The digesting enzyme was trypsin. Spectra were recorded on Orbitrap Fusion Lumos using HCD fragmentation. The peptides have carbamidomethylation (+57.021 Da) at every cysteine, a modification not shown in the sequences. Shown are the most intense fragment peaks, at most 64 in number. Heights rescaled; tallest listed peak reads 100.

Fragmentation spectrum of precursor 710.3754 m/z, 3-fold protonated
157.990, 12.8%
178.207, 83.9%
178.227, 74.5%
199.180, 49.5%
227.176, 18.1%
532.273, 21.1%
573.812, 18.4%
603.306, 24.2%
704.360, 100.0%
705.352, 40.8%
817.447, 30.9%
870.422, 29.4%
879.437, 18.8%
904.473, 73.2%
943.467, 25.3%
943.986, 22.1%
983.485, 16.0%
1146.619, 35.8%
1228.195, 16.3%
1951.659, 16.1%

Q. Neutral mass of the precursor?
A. It is 2128.104 Da, since (m/z − 1.00728) × 3 gives that value.

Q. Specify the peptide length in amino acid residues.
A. It contains 17 residues.

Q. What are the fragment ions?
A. y4 = 532.273; y5 = 603.306; y6 = 704.360; y7 = 817.447; y8 = 904.473; y9 = 1146.619; y9++ = 573.812; b2 = 227.176; b7 = 870.422; y14-NH3++ = 879.437; y15-NH3++ = 943.467; a2 = 199.180

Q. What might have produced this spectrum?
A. {"LLQQEEEIK[GG]SLTAEIDR": "very strong"}

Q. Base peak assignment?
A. The peak at m/z 704.360 is assigned to y6, which represents the last 6 residues (TAEIDR), charge 1+.

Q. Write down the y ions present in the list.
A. y4, y5, y6, y7, y8 and y9.

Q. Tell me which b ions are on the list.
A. b2 and b7.